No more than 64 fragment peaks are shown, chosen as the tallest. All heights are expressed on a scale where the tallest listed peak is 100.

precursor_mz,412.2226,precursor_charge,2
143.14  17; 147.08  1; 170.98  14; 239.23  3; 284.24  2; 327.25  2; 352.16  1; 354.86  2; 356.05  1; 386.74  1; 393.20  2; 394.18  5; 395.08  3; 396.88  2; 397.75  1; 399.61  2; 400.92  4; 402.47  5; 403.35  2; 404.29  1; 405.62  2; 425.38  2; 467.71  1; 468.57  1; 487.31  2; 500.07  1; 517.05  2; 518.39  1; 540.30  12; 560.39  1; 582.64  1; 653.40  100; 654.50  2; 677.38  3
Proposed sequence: GILDFMK
Confidence in the match: strong
Error: -0.4 ppm
Explained intensity: 74%
Cleavages seen: 3 of 6
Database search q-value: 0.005
What each peak is:
ion	m/z
a2	143.14
b2	170.98
b3	284.24
y5(2+)	327.25
y4	540.30
y5	653.40
y5 iso1	654.50
b6	677.38

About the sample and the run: Organisms in this study: Bathymodiolus thermophilus and Bathymodiolus azoricus. Recorded for this sample: material: gill tissue. Proteolysis: trypsin. MS2 resolution: low (0.5 m/z tolerance).